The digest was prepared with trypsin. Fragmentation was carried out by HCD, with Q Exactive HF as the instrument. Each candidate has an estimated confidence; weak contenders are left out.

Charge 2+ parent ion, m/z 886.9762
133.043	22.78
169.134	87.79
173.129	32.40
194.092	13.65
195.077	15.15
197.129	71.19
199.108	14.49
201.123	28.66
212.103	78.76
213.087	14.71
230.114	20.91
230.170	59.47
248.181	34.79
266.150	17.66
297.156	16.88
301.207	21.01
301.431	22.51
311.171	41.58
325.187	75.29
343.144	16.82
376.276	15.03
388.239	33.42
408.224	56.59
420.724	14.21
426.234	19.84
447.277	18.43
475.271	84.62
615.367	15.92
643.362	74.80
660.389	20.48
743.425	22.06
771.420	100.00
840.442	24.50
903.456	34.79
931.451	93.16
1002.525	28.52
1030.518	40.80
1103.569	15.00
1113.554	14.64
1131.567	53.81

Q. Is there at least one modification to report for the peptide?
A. Yes. Mods: a TMT 6/10/11-plex tag on the N-terminus and carbamidomethylation on C7.

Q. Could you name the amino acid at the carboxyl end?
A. Residue: valine (V).

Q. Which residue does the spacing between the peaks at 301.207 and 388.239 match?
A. Between the peaks lies a gap of 87.032, matching serine (S), for which the residue mass is 87.032.

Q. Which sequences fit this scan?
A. {"[TMT6plex]-ASSPAQC[Carbamidomethyl]VTPVQTVV": "secure"}

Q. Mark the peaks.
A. 133.043 Imm-C(cam); 230.170 tag ion; 297.156 PAQ internal; 301.207 b1; 325.187 PVQ internal; 388.239 b2; 426.234 TPVQ internal; 447.277 a3; 475.271 b3; 615.367 a5; 643.362 b5; 743.425 y7; 771.420 b6; 903.456 a7; 931.451 b7; 1002.525 y9; 1030.518 b8; 1103.569 a9; 1113.554 b9-H2O; 1131.567 b9

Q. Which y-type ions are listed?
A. y7 and y9.

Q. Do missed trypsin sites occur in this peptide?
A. No, none.

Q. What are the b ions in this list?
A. b1, b2, b3, b5, b6, b7, b8 and b9.

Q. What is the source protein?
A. Phosphatidylinositol-3,5-bisphosphate 3-phosphatase MTMR2 (Mtmr2, Q9Z2D1), residues 629 to 643; number of other genes with the same peptide: 1.